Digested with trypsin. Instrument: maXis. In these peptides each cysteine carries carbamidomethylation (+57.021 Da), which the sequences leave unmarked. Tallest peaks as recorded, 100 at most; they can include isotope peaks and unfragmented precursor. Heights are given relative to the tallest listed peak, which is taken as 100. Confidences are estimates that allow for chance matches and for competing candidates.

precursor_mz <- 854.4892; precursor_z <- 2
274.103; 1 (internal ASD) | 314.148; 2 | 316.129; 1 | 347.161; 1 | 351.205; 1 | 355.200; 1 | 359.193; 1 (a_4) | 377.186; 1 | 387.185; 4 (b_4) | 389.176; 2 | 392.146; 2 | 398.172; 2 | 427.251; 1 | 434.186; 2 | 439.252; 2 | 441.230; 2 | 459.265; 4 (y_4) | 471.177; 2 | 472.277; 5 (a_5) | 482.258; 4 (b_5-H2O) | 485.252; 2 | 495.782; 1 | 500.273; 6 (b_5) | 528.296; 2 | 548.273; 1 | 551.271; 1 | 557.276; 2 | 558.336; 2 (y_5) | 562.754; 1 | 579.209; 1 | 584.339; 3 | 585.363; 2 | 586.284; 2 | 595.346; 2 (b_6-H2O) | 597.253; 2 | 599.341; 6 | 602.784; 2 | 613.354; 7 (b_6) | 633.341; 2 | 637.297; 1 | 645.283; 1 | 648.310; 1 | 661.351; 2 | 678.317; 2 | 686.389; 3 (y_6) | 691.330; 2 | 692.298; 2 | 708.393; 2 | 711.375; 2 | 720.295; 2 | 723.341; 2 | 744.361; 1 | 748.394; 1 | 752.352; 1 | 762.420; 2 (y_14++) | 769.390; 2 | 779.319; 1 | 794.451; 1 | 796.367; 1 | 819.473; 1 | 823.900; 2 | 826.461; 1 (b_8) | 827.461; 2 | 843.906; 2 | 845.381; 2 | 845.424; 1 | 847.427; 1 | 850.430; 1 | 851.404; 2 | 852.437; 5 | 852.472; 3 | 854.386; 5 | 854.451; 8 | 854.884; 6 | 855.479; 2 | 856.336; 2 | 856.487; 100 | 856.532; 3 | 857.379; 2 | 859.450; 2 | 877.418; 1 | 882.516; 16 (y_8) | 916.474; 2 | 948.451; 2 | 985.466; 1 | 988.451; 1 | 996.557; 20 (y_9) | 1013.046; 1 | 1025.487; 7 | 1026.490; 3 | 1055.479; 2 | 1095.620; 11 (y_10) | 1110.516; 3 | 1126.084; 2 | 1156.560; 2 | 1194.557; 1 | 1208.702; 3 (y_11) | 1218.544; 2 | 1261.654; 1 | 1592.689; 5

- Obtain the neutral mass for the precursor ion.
  1706.964 Da, which is the difference m/z − 1.00728 multiplied by 2.

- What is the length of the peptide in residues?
  Residues: 16.

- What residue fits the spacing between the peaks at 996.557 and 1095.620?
  A difference of 99.063 is observed; it matches valine (V), residue mass 99.068.

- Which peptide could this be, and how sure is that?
  IASDLLVNPVQVNIGR 99%

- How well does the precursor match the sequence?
  With a calculated m/z of 854.4912, the error comes to -2.4 ppm.

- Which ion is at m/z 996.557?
  You are looking at y_9 at m/z 996.557, which corresponds to the last 9 residues (NPVQVNIGR), charge 1+.

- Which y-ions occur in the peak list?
  y4, y5, y6, y8, y9, y10, y11 and y14.